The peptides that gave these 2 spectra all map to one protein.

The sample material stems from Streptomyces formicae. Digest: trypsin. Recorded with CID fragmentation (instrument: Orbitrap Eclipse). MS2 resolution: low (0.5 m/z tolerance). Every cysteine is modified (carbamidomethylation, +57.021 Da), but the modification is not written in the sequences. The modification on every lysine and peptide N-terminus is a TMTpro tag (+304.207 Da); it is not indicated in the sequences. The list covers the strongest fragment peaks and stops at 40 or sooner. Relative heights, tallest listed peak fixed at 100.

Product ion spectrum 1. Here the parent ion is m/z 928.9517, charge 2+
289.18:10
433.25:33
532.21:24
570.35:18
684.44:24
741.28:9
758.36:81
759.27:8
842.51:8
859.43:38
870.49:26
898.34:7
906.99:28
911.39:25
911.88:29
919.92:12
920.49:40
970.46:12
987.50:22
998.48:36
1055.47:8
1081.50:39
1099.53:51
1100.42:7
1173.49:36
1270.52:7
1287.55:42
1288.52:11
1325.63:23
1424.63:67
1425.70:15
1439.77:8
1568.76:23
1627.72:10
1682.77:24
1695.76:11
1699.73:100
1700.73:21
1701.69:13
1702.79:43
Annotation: y2 at 289.18, b1 at 433.25, y4 at 532.21, b2 at 570.35, b3 at 684.44, y6-NH3 at 741.28, y6 at 758.36, y6 13C at 759.27, y7 at 859.43, b4 at 870.49, precursor-H2O++ at 919.92, y8-NH3 or a5 at 970.46, y8 at 987.50, b5 at 998.48, b6-H2O at 1081.50, b6 at 1099.53, b6 13C at 1100.42, y9 at 1173.49, y10-NH3 at 1270.52, y10 at 1287.55, y10 13C at 1288.52, b8 at 1325.63, y11 at 1424.63, y11 13C at 1425.70, b9 at 1439.77, b10 at 1568.76, b11 at 1682.77
ID: QHNWQTPENENR, probability 0.99

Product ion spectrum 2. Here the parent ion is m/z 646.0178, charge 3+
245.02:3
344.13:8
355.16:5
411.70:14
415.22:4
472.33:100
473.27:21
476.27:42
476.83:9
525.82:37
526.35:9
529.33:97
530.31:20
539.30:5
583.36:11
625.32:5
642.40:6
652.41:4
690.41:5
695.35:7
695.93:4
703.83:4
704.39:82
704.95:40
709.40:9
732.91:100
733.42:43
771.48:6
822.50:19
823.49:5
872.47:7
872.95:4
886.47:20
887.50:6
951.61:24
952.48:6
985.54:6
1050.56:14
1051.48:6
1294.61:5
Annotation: b5++ at 411.70, y4 at 472.33, y4 13C at 473.27, b6++ at 476.27, b7++ at 525.82, y5 at 529.33, y5 13C at 530.31, b2 at 539.30, b8++ at 583.36, y6-NH3 at 625.32, y6 at 642.40, b3 at 652.41, y13-H2O++ at 690.41, b10-H2O++ at 695.35, b10++ at 704.39, b4 at 709.40, b11++ at 732.91, y7 at 771.48, b5 at 822.50, b5 13C at 823.49, b14-H2O++ at 872.47, y8 at 886.47, y8 13C at 887.50, b6 at 951.61, b6 13C at 952.48, y9 at 985.54, b7 at 1050.56, b7 13C at 1051.48, b9 at 1294.61
ID: SM(ox)LGLEVDEIGPSLR, probability 0.99

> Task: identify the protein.
Single-stranded DNA-binding protein (KY5_2580, A0A291Q7S6).

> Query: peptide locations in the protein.
QHNWQTPENENR (86-97), SMLGLEVDEIGPSLR (98-112).

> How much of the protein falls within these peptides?
The protein has 168 residues and they cover 27 of them (16%).